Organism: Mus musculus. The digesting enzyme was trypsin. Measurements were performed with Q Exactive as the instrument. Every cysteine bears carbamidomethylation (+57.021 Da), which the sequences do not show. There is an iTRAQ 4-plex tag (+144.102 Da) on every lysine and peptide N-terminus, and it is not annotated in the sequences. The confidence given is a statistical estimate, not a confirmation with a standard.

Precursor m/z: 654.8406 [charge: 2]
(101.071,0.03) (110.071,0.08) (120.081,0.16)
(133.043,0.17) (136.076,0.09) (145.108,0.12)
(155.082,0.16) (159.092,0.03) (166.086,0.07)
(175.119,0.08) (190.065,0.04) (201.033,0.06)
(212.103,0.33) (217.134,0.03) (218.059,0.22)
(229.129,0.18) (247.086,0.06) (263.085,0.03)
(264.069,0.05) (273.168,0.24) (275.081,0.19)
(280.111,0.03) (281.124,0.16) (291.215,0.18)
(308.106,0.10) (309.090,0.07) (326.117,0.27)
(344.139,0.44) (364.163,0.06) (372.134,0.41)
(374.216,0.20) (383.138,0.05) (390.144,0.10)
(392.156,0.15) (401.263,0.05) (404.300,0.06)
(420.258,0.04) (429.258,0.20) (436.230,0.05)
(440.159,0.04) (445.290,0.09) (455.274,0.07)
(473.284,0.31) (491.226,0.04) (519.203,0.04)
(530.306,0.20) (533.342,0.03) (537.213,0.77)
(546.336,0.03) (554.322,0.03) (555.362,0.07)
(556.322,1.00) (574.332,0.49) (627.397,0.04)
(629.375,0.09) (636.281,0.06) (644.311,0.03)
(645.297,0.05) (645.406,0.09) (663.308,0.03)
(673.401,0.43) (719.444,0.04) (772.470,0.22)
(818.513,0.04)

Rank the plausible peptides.
QTVTVVPGGCF
Conf.: 0.99
Other contenders: none in contention

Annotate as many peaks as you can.
mz,ion
556.322,b(4)-H2O
537.213,y(5)
574.332,b(4)
673.401,b(5)
372.134,int PGGC
212.103,int PGG
473.284,b(3)
326.117,y(2)
273.168,b(1)
772.470,b(6)
218.059,int GC
374.216,b(2)
275.081,int GGC
133.043,imm. C(cam)
120.081,imm. F
155.082,int PG
145.108,whole tag
308.106,y(2)-H2O
445.290,a(3)
645.406,a(5)
166.086,y(1)
455.274,b(3)-H2O
636.281,y(6)
383.138,y(3)
440.159,y(4)
190.065,int GC-CO
101.071,imm. Q
546.336,a(4)

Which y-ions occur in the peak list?
y1, y2, y3, y4, y5 and y6.

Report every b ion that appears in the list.
b1, b2, b3, b4, b5 and b6.